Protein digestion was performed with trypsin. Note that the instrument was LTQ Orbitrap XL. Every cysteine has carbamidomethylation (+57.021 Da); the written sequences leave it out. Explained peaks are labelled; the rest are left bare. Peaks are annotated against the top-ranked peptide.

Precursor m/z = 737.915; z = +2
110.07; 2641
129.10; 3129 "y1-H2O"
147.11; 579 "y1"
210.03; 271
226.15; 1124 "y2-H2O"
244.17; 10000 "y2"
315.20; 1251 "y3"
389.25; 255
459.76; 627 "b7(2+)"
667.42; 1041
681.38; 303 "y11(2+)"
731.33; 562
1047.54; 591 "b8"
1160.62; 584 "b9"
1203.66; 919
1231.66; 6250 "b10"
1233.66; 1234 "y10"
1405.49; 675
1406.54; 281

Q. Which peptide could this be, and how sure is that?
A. LKEIYRN(deam)EIAPK (90%)

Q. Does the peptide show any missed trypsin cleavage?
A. missed=2; after K2 and R6.